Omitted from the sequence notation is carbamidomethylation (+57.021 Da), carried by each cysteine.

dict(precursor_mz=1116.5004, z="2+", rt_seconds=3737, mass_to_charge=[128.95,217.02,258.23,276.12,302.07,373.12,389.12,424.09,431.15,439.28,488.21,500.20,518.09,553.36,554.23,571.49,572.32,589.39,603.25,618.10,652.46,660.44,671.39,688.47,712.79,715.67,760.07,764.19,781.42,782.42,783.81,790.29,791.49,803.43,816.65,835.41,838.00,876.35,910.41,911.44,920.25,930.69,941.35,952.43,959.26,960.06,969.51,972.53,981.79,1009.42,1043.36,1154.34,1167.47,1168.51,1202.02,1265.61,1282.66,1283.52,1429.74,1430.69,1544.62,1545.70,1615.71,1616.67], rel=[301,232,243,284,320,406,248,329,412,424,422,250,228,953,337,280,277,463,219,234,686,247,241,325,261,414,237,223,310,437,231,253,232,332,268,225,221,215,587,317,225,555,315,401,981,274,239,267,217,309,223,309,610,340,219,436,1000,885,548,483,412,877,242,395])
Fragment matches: y11 at 1282.66 | y17^2 at 959.26 | y4 at 553.36 | y11 isotope at 1283.52 | y5 at 652.46 | y10 at 1167.47 | y7 at 910.41 | y16^2 at 930.69 | y12 at 1429.74 | y12 isotope at 1430.69 | a6 at 589.39 | y3 at 439.28 | y12^2 at 715.67 | y13 at 1544.62 | b4 at 373.12 | y10 isotope at 1168.51 | y4 isotope at 554.23 | b8 at 803.43 | b7 at 688.47 | y7 isotope at 911.44 | y6 at 781.42 | y8 at 1009.42 | y2 at 276.12 | a7 at 660.44 | y2-H2O at 258.23 | y14 at 1615.71 | b7-NH3 at 671.39
Sequence: VTDGPFADFN(deam)GTVEEVNYEK
How sure: 0.95
Chemical formula: C99H142N22O37
Calculated mass: 2230.9906 Da
Mass error: -2.0 ppm
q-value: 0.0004
Neutral mass: 2230.986 Da
Order taken from the database: V1-D3, P5-F6, G11-T12, E19-K20

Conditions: Protein cleavage by trypsin. Acquisition: HCD on Orbitrap Fusion. Fragments were measured at unit resolution, so match them within 0.5 m/z.